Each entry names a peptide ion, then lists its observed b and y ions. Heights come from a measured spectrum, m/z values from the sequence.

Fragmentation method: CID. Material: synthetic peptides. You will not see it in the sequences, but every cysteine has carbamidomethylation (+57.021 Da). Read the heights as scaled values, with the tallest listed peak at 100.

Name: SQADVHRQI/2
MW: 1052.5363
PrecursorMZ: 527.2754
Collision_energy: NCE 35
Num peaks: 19
216.098 20 b2
260.160 5 y2
277.164 5 y4^2
287.135 14 b3
326.698 5 y5^2
384.212 8 y6^2
397.699 11 b7^2
402.162 16 b4
416.262 38 y3
419.730 47 y7^2
461.728 100 b8^2
501.230 44 b5
553.320 53 y4
638.289 23 b6
652.389 31 y5
767.416 27 y6
794.390 25 b7
838.453 44 y7
922.449 2 b8

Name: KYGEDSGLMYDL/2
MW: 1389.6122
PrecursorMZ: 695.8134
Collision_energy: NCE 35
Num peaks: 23
247.129 9 y2
292.166 3 b2
369.159 1 b7^2
410.192 16 y3
478.230 5 b4
491.221 2 b9^2
541.233 18 y4
572.753 19 b10^2
593.257 10 b5
630.266 100 b11^2
654.317 8 y5
680.289 10 b6
711.338 2 y6
737.310 4 b7
798.370 6 y7
850.394 27 b8
913.397 5 y8
981.435 37 b9
1042.440 2 y9
1099.461 2 y10
1144.498 29 b10
1259.525 6 b11
1262.525 5 y11

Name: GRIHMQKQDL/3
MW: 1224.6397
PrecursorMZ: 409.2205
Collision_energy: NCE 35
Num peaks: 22
132.102 7 y1
214.130 3 b2
232.640 17 b4^2
247.129 7 y2
298.160 20 b5^2
316.174 3 y5^2
327.214 3 b3
362.190 16 b6^2
381.694 100 y6^2
426.237 18 b7^2
450.224 1 y7^2
464.273 58 b4
490.266 28 b8^2
503.282 12 y4
506.766 2 y8^2
547.780 41 b9^2
595.313 13 b5
631.341 16 y5
723.372 5 b6
762.381 6 y6
851.467 1 b7
899.440 1 y7

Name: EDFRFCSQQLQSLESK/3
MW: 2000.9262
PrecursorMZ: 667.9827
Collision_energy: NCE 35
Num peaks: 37
234.145 15 y2
245.077 2 b2
282.155 1 y5^2
346.185 9 y6^2
363.187 20 y3
402.727 8 y7^2
428.176 6 b6^2
466.756 8 y8^2
471.692 3 b7^2
476.271 16 y4
530.785 10 y9^2
535.722 16 b8^2
548.246 8 b4
563.304 49 y5
574.301 11 y10^2
599.751 48 b9^2
654.317 4 y11^2
656.293 100 b10^2
691.362 83 y6
695.315 7 b5
720.322 33 b11^2
727.851 6 y12^2
763.838 17 b12^2
804.446 57 y7
820.380 10 b13^2
855.345 7 b6
879.436 15 y14^2
884.902 46 b14^2
928.418 10 b15^2
932.505 43 y8
942.377 3 b7
1060.563 5 y9
1070.436 5 b8
1147.595 9 y10
1198.495 4 b9
1307.626 1 y11
1311.579 2 b10

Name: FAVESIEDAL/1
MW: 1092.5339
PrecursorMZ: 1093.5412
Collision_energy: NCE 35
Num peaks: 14
318.166 1 y3
318.181 1 b3
447.209 5 y4
447.224 5 b4
534.256 4 b5
560.293 3 y5
647.325 16 y6
647.340 16 b6
776.367 15 y7
776.383 15 b7
875.436 8 y8
891.409 35 b8
946.473 1 y9
962.447 100 b9

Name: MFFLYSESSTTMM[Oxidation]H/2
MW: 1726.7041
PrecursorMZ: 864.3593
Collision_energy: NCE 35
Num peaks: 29
279.116 7 b2
303.112 3 y2
426.185 33 b3
434.153 13 y3
470.181 1 y8^2
535.200 24 y4
539.269 16 b4
595.229 2 y10^2
636.248 25 y5
651.771 1 y11^2
702.332 29 b5
723.280 36 y6
725.305 21 y12^2
789.364 8 b6
798.839 4 y13^2
810.312 50 y7
918.407 13 b7
939.355 26 y8
1005.439 14 b8
1026.387 100 y9
1092.471 5 b9
1189.450 60 y10
1193.518 4 b10
1294.566 2 b11
1302.534 16 y11
1425.606 1 b12
1449.603 6 y12
1572.642 2 b13
1596.671 1 y13

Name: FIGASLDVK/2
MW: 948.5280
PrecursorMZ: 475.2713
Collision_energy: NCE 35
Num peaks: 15
147.113 1 y1
246.181 6 y2
261.160 27 b2
318.181 2 b3
345.195 1 y7^2
361.208 2 y3
389.218 3 b4
401.737 1 y8^2
561.324 5 y5
589.334 1 b6
632.361 2 y6
689.383 100 y7
704.361 7 b7
802.467 1 y8
803.430 1 b8

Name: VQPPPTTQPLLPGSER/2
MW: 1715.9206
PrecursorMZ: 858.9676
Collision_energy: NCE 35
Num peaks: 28
304.162 1 y2
325.187 1 b3
391.194 1 y3
434.748 1 y8^2
448.215 1 y4
519.293 1 b5
545.268 3 y5
549.301 1 y10^2
620.340 1 b6
648.351 1 y12^2
658.352 1 y6
696.878 1 y13^2
721.388 1 b7
745.404 100 y14^2
809.433 1 y15^2
849.446 3 b8
868.489 2 y8
946.499 1 b9
996.547 1 y9
1059.583 1 b10
1097.595 1 y10
1172.667 2 b11
1198.643 1 y11
1269.720 1 b12
1295.695 1 y12
1392.748 1 y13
1413.774 1 b14
1489.801 2 y14

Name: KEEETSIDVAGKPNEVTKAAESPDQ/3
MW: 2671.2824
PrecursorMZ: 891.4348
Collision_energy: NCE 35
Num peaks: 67
258.145 1 b2
262.103 2 y2
309.142 1 b5^2
359.156 33 y3
387.187 3 b3
423.204 1 y8^2
446.188 21 y4
466.714 1 b8^2
516.230 6 b4
516.248 6 b9^2
523.262 2 y10^2
551.767 2 b10^2
575.231 2 y5
580.278 1 b11^2
617.278 5 b5
644.325 4 b12^2
644.804 4 y12^2
646.268 7 y6
692.851 2 b13^2
693.331 15 y13^2
704.310 6 b6
717.305 7 y7
749.873 6 b14^2
757.378 7 y14^2
785.889 15 y15^2
814.394 6 b15^2
817.394 16 b7
821.408 16 y16^2
845.400 8 y8
863.928 11 b16^2
870.942 36 y17^2
914.452 10 b17^2
928.455 15 y18^2
932.421 35 b8
946.448 14 y9
978.500 17 b18^2
984.997 8 y19^2
1014.018 15 b19^2
1028.513 21 y20^2
1031.489 28 b9
1045.516 9 y10
1049.537 28 b20^2
1079.037 17 y21^2
1102.526 34 b10
1114.058 71 b21^2
1143.558 13 y22^2
1157.574 100 b22^2
1159.548 23 b11
1174.559 3 y11
1206.100 1 b23^2
1208.080 28 y23^2
1263.614 38 b24^2
1272.601 49 y24^2
1287.643 21 b12
1288.602 12 y12
1384.695 1 b13
1385.654 53 y13
1498.738 2 b14
1513.749 1 y14
1570.771 2 y15
1627.781 1 b15
1641.808 1 y16
1726.849 1 b16
1740.876 1 y17
1827.897 1 b17
1855.903 1 y18
1968.987 1 y19

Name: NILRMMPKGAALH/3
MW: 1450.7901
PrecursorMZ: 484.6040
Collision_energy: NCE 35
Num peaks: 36
156.077 31 y1
206.121 1 y4^2
228.134 7 b2
249.163 2 b4^2
269.161 4 y2
298.679 1 y6^2
314.684 2 b5^2
340.198 2 y3
341.218 3 b3
347.206 25 y7^2
380.204 2 b6^2
411.235 4 y4
412.726 5 y8^2
428.730 2 b7^2
468.257 44 y5
478.246 6 y9^2
492.778 1 b8^2
497.319 9 b4
521.288 2 b9^2
556.297 9 y10^2
556.807 9 b10^2
592.326 3 b11^2
596.352 14 y6
612.839 100 y11^2
628.360 17 b5
648.868 14 b12^2
669.381 11 y12^2
693.404 23 y7
759.400 94 b6
824.445 1 y8
856.453 3 b7
955.485 1 y9
984.548 3 b8
1041.570 1 b9
1112.607 1 b10
1183.644 1 b11

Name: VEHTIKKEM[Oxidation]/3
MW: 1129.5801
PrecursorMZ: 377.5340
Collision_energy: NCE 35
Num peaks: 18
166.053 19 y1
212.099 1 y3^2
229.118 14 b2
234.116 1 b4^2
295.096 3 y2
332.689 10 y5^2
366.177 58 b3
383.212 4 y6^2
418.753 3 b7^2
423.191 4 y3
451.742 100 y7^2
467.225 1 b4
483.274 57 b8^2
516.263 75 y8^2
551.286 5 y4
580.309 6 b5
664.370 2 y5
765.417 2 y6